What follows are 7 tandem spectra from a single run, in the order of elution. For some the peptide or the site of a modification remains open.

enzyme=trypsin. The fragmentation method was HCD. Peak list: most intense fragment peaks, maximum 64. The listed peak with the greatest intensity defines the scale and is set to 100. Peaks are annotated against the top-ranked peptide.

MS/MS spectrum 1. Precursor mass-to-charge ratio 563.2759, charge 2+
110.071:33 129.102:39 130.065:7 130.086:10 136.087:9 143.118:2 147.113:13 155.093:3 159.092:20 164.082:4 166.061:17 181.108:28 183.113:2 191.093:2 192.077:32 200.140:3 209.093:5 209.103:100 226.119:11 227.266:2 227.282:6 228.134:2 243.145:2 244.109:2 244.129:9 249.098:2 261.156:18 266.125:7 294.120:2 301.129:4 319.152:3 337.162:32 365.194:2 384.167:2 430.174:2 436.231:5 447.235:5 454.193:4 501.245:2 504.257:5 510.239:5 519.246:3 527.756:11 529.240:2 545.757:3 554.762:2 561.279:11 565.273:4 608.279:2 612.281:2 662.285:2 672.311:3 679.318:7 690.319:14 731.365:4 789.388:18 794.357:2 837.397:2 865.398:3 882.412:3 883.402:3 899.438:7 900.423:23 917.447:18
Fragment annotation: 209.103 -> b2+ | 129.102 -> y1-H2O+ | 110.071 -> immonium H | 337.162 -> b3+ | 181.108 -> a2+ | 900.423 -> y8-NH3+ | 159.092 -> immonium W | 789.388 -> y7+ | 261.156 -> y2+ | 917.447 -> y8+ | 690.319 -> y6+ | 147.113 -> y1+ | 561.279 -> y5+ | 527.756 -> y9++ | 130.086 -> y1-NH3+ | 244.129 -> y2-NH3+ | 266.125 -> internal-HQ | 899.438 -> y8-H2O+ | 679.318 -> b7+ | 436.231 -> b4+ | 447.235 -> y3+ | 504.257 -> y4+ | 301.129 -> internal-WN | 565.273 -> b5+ | 865.398 -> b8+ | 672.311 -> y6-H2O+ | 319.152 -> b3-H2O+ | 519.246 -> y9-NH3++ | 200.140 -> internal-QV-CO | 243.145 -> y2-H2O+ | 228.134 -> internal-QV | 191.093 -> b2-H2O+ | 662.285 -> b7-NH3+ | 837.397 -> a8+ | 244.109 -> internal-GW | 430.174 -> internal-EGGW | 554.762 -> parent-NH3++ | 365.194 -> internal-HQV
Possible identities:
- AHQVEGGWNK, very high
Molecular formula: C49H72N16O15
Monoisotopic mass: 1124.5363 Da
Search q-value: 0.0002
Order not shown by the fragments: none

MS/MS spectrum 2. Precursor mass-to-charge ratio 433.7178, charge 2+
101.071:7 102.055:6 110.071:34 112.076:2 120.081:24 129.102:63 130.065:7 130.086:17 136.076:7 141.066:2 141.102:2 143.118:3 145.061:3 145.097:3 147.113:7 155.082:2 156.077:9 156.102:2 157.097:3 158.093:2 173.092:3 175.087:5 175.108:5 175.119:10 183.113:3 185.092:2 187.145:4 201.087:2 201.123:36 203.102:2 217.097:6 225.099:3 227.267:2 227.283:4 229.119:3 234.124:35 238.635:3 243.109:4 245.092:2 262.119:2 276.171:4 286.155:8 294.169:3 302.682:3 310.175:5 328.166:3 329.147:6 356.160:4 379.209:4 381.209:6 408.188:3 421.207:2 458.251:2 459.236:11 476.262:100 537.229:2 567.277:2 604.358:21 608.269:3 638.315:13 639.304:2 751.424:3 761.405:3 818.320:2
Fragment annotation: 129.102 -> y1-H2O+ | 201.123 -> a2+ | 130.086 -> y1-NH3+ | 638.315 -> y5+ | 147.113 -> y1+ | 136.076 -> immonium Y | 101.071 -> immonium Q | 102.055 -> immonium E | 310.175 -> y2+ | 229.119 -> b2+ | 421.207 -> y3-NH3+ | 567.277 -> y4+
Possible identities:
- DIAEQYK, low

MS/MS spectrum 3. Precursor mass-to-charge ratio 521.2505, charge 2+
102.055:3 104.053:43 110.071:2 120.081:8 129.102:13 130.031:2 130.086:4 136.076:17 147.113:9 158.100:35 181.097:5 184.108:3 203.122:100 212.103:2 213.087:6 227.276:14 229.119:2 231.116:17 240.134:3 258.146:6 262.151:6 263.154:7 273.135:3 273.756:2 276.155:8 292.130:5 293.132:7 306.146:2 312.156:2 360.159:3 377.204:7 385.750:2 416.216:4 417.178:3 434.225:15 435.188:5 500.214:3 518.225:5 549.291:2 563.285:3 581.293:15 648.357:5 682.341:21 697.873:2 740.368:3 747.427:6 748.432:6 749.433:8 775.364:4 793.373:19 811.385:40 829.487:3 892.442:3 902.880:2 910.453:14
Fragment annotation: 203.122 -> a2+ | 104.053 -> immonium M | 811.385 -> y7+ | 682.341 -> y6+ | 793.373 -> y7-H2O+ | 231.116 -> b2+ | 434.225 -> y4+ | 581.293 -> y5+ | 910.453 -> y8+ | 129.102 -> y1-H2O+ | 147.113 -> y1+ | 276.155 -> y2+ | 120.081 -> immonium F | 377.204 -> y3+ | 258.146 -> y2-H2O+ | 435.188 -> internal-ETFG | 416.216 -> y4-H2O+ | 130.086 -> y1-NH3+ | 892.442 -> y8-H2O+ | 563.285 -> y5-H2O+ | 102.055 -> immonium E | 360.159 -> b3+ | 306.146 -> internal-TFG | 229.119 -> internal-VE
Possible identities:
- MVETFGTEK, very high
Molecular formula: C45H72N10O16S
Monoisotopic mass: 1040.4848 Da
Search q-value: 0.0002
Order not shown by the fragments: none

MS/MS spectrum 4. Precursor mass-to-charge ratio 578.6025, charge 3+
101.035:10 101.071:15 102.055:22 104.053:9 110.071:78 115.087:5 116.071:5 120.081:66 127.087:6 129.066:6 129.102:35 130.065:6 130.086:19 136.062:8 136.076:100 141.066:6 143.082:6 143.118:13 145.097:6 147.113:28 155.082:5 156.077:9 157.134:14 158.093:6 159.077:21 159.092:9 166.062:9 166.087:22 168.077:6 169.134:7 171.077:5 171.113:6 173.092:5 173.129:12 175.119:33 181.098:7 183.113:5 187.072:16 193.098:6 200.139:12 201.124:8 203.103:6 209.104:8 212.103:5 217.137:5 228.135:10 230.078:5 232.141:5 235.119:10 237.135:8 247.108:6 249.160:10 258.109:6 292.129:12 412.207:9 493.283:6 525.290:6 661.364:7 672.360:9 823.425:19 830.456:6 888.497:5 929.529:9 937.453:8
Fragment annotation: 136.076 -> immonium Y | 110.071 -> immonium H | 129.102 -> y1-H2O+ | 147.113 -> y1+ | 102.055 -> immonium E | 130.086 -> y1-NH3+ | 101.071 -> immonium Q | 101.035 -> b1+ | 412.207 -> y7++ | 937.453 -> y8+ | 230.078 -> b2+
Possible identities:
- (+43.01)-GEYQYLNPNDHVNK, very low

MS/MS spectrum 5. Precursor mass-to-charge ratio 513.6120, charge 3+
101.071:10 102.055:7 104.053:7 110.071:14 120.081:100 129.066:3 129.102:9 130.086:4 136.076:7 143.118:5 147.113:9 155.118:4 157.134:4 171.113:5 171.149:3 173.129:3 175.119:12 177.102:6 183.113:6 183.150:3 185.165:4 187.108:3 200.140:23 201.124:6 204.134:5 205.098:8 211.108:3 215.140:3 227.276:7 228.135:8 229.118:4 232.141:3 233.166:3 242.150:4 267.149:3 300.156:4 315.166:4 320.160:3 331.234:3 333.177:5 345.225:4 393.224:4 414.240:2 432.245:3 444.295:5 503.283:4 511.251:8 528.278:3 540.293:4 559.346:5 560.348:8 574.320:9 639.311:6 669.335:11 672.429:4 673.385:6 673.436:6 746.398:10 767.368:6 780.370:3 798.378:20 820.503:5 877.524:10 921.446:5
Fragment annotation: 101.071 -> immonium Q | 129.102 -> y1-H2O+ | 147.113 -> y1+ | 574.320 -> y6+ | 511.251 -> b6+ | 102.055 -> immonium E | 673.385 -> y7+ | 767.368 -> b8+ | 639.311 -> b7+ | 171.113 -> b2+ | 333.177 -> y3+ | 143.118 -> a2+ | 204.134 -> y2+ | 130.086 -> y1-NH3+ | 503.283 -> y5+ | 315.166 -> y3-H2O+ | 432.245 -> y4+ | 187.108 -> y2-NH3+
Possible identities:
- GLT(-18.01)DAAQQVVAAVEGK, low
- GLTD(-18.01)AAQQVVAAVEGK, low

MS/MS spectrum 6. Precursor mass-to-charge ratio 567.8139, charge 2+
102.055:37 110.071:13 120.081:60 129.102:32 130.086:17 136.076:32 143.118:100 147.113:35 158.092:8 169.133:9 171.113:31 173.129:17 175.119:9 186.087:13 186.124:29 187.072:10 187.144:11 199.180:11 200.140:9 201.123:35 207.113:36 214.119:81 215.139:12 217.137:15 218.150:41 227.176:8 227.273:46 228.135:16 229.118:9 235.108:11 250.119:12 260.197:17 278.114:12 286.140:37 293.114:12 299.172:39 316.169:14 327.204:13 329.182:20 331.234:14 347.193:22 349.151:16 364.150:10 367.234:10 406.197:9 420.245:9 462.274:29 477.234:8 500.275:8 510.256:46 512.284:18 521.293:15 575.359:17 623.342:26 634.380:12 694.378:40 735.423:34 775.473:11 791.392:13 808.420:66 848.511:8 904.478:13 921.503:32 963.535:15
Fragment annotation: 214.119 -> b2+ | 808.420 -> y7+ | 510.256 -> y4+ | 218.150 -> y2+ | 694.378 -> y6+ | 299.172 -> internal-LNA | 102.055 -> immonium E | 201.123 -> y2-NH3+ | 147.113 -> y1+ | 921.503 -> y8+ | 129.102 -> y1-H2O+ | 136.076 -> immonium Y | 186.124 -> a2+ | 623.342 -> y5+ | 347.193 -> y3+ | 329.182 -> y3-H2O+ | 512.284 -> b5+ | 130.086 -> y1-NH3+ | 791.392 -> y7-NH3+ | 327.204 -> b3+ | 904.478 -> y8-NH3+ | 364.150 -> internal-YEA | 406.197 -> internal-LYE | 200.140 -> y2-H2O+ | 477.234 -> internal-ALYE
Possible identities:
- (+43.01)-GILNALYEAK, high
Molecular formula: C51H83N13O16
Monoisotopic mass: 1133.6081 Da
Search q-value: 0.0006
Order not shown by the fragments: G1-I2

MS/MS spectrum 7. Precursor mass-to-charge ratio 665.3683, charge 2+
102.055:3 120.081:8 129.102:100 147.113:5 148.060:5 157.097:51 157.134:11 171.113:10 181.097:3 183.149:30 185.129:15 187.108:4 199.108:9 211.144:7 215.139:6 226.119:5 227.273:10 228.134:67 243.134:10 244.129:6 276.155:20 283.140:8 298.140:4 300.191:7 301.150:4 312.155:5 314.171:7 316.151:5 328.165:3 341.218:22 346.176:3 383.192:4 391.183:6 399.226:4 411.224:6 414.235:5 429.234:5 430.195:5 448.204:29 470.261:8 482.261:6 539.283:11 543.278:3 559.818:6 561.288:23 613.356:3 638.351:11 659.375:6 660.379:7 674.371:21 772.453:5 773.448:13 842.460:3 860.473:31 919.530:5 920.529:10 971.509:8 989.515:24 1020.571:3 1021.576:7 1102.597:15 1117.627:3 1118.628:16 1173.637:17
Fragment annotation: 129.102 -> a1+ | 228.134 -> b2+ | 157.097 -> b1+ | 860.473 -> y8+ | 448.204 -> y4+ | 989.515 -> y9+ | 561.288 -> y5+ | 341.218 -> b3+ | 674.371 -> y6+ | 276.155 -> y2+ | 1173.637 -> y11+ | 185.129 -> internal-AL | 1102.597 -> y10+ | 157.134 -> internal-AL-CO | 539.283 -> b5-H2O+ | 638.351 -> b6-H2O+ | 243.134 -> internal-LE | 171.113 -> internal-LG | 470.261 -> b4+ | 971.509 -> y9-H2O+ | 300.191 -> internal-SVL | 314.171 -> internal-ALE | 391.183 -> y3+ | 215.139 -> internal-LE-CO | 244.129 -> internal-DK | 414.235 -> internal-LGDK | 429.234 -> internal-LESV | 316.151 -> internal-ESV | 148.060 -> y1+ | 430.195 -> y4-H2O+ | 301.150 -> internal-GDK | 187.108 -> internal-SV | 399.226 -> internal-LLGD | 298.140 -> internal-ESV-H2O | 842.460 -> y8-H2O+ | 102.055 -> immonium E | 543.278 -> y5-H2O+
Possible identities:
- (+43.01)-IALESVLLGDKE, high
Molecular formula: C58H100N14O21
Monoisotopic mass: 1328.7187 Da
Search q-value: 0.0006
Order not shown by the fragments: S5-V6